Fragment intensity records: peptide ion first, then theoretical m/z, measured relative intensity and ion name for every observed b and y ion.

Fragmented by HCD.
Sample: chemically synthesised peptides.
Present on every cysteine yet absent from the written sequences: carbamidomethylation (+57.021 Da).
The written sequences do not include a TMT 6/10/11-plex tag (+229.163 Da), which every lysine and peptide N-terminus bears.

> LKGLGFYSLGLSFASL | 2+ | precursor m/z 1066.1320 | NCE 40
132.102 3 y1
219.134 8 y2
343.254 7 b1
662.905 100 b8++
700.512 11 b2
719.447 33 b9++
747.958 75 b10++
757.534 10 b3
804.500 11 b11++
848.016 7 b12++
870.618 10 b4
927.639 16 b5
1074.708 19 b6
1237.771 13 b7
1324.803 12 b8
1437.887 2 b9
1494.908 6 b10

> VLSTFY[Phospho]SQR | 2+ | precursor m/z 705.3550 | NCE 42
175.119 99 y1
303.178 16 y2
329.239 100 b1
390.210 15 y3
442.323 47 b2
529.355 30 b3
630.402 42 b4
633.239 8 y4
777.471 26 b5
780.308 7 y5
881.355 7 y6
968.387 12 y7
1020.500 3 b6
1081.471 14 y8
1107.532 2 b7

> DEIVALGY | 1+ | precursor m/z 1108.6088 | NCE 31
345.197 10 b1
474.240 52 b2
587.324 71 b3
686.392 81 b4
757.429 100 b5
870.513 36 b6
927.535 14 b7

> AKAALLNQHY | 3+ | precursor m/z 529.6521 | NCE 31
182.081 1 y1
319.140 21 y2
329.736 2 b2++
365.255 2 b3++
400.773 11 b4++
447.199 1 y3
457.315 36 b5++
513.857 39 b6++
561.242 1 y4
570.879 70 b7++
634.908 100 b8++
703.438 1 b9++
800.539 1 b4
913.624 2 b5
1026.708 2 b6
1140.750 4 b7

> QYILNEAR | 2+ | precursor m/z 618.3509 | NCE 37
175.119 59 y1
246.156 100 y2
358.229 44 b1
375.199 5 y3
489.242 7 y4
521.292 63 b2
602.326 11 y5
634.376 65 b3
715.410 14 y6
747.460 36 b4
861.503 30 b5
878.473 34 y7
990.546 31 b6

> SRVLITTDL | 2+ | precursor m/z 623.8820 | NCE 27
132.102 1 y1
247.129 5 y2
343.232 1 b4++
348.177 3 y3
399.774 5 b5++
449.224 2 y4
450.297 3 b6++
473.303 4 b2
500.821 9 b7++
558.335 100 b8++
685.456 1 b4
798.540 2 b5
899.588 2 b6
1000.635 1 b7

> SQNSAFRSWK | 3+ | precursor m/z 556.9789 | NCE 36
281.681 3 y2++
317.202 18 b1
325.197 2 y3++
376.276 82 y1
403.248 7 y4++
445.261 24 b2
476.782 7 y5++
510.775 33 b7++
512.300 7 y6++
554.291 14 b8++
555.817 8 y7++
559.304 27 b3
562.355 52 y2
612.838 15 y8++
646.336 38 b4
647.331 21 b9++
649.387 100 y3
676.867 15 y9++
717.373 73 b5
864.441 23 b6